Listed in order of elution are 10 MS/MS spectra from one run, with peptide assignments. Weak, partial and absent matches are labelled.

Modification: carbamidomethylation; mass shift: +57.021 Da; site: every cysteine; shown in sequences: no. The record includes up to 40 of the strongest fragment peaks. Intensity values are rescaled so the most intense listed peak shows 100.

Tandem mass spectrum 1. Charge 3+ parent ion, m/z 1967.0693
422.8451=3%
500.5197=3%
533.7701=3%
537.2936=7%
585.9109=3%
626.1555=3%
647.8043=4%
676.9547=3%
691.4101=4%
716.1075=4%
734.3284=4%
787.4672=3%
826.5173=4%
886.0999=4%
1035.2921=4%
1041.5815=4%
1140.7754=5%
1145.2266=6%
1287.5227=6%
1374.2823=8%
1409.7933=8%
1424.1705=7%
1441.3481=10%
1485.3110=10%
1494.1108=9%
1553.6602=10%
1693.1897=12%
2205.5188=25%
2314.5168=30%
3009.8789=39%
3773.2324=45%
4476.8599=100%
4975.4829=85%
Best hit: no peptide assigned

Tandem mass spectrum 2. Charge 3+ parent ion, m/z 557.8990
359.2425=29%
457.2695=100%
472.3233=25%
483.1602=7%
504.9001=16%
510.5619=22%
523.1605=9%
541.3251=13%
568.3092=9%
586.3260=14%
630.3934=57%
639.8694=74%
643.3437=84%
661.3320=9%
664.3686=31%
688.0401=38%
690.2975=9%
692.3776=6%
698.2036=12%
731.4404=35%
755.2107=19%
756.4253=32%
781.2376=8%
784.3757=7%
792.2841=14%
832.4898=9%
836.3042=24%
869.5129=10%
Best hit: unidentified

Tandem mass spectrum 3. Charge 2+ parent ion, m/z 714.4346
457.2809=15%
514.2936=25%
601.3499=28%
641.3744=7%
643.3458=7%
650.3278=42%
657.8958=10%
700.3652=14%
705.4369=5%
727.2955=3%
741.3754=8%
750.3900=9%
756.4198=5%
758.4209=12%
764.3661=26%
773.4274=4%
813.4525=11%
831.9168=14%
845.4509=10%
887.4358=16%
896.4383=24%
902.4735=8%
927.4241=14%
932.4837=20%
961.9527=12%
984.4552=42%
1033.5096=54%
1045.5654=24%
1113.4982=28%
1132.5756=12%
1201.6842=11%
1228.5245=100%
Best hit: no confident match

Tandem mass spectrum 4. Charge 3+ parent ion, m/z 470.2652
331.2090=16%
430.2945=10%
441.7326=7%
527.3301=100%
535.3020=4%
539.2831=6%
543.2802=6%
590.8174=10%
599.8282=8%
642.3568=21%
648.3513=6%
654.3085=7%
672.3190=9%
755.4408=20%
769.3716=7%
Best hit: unidentified

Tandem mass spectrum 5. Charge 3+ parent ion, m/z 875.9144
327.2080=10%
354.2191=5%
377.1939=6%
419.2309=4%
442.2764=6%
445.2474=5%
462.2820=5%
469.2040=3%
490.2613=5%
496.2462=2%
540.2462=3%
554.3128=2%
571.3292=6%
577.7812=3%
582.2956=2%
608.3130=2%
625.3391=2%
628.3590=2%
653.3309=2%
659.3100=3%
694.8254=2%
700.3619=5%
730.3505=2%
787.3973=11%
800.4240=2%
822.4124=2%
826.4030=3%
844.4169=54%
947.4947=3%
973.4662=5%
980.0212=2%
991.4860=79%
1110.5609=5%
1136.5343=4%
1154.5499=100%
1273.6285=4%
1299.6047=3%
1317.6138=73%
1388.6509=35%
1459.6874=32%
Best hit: no reliable match

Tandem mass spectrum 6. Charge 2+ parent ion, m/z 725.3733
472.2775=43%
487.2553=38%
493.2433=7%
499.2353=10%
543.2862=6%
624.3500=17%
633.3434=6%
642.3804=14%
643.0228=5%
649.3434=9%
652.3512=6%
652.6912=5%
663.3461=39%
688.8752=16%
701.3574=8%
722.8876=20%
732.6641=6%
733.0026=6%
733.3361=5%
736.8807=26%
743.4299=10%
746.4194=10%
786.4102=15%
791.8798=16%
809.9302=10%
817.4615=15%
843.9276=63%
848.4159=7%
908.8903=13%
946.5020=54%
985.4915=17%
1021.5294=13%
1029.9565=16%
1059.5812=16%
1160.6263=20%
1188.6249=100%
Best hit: none found

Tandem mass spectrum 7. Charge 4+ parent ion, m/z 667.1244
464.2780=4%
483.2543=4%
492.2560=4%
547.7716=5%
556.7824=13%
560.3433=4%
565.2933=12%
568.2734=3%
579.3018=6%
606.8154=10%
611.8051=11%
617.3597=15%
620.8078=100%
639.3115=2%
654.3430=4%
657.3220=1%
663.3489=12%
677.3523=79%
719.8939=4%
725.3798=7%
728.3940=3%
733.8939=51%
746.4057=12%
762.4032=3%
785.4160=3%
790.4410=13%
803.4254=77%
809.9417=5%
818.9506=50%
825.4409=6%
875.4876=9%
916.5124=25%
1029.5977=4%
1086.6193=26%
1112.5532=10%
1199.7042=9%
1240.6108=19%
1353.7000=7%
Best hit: RLGHNFVGTEQILLGLIGEGTGIAAK via the M+1 peak - 90%
Backbone bonds with an ion: 10 of 25
Fragment matches: 464.28 -> b4, 483.25 -> b9-NH3^2, 547.77 -> b10-NH3^2, 560.34 -> y6, 611.81 -> b11-NH3^2, 617.36 -> y7, 725.38 -> b6, 728.39 -> y8-H2O, 746.41 -> y8, 785.42 -> y9-H2O, 803.43 -> y9, 809.94 -> b15-NH3^2, 916.51 -> y10, 1029.60 -> y11, 1086.62 -> y12, 1199.70 -> y13

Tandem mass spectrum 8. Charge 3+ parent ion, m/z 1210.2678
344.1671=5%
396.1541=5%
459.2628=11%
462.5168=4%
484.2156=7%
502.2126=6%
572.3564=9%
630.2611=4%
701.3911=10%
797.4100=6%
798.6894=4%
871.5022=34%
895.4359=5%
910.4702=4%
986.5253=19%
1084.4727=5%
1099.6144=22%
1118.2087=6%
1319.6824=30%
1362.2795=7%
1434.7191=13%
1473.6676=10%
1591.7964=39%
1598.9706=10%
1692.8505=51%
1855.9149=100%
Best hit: unidentified

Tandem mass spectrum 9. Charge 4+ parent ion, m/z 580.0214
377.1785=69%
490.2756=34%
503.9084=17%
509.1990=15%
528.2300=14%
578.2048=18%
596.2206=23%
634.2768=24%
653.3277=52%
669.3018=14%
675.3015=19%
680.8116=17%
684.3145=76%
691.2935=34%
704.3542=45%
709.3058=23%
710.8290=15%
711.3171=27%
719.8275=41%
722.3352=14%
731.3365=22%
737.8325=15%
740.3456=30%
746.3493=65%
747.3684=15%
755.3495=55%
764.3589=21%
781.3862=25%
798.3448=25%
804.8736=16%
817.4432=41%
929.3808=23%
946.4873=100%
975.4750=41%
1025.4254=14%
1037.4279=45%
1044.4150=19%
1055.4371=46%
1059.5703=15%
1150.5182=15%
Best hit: unassigned

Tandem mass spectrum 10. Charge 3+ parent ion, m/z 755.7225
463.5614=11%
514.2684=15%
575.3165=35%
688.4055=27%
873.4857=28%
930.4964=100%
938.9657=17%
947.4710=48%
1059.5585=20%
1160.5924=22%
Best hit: LIGSPPGYVGYTEGGQLTEAVR via the M+1 peak - 90%
Backbone bonds with an ion: 7 of 21
Fragment matches: 514.27 -> int PPGYV, 575.32 -> y5, 688.41 -> y6, 873.49 -> y8, 930.50 -> y9, 938.97 -> y18-NH3^2, 947.47 -> y18^2, 1059.56 -> y10, 1160.59 -> y11

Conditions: Derived from Arabidopsis thaliana. Strep-Tactin XT affinity purification, SDS-PAGE, 6 gel slices per lane, in-gel trypsin digestion, nanoLC C18 100 min gradient, Q Exactive data-dependent MS/MS. The proteins had been digested by trypsin. Source instrument: Q Exactive.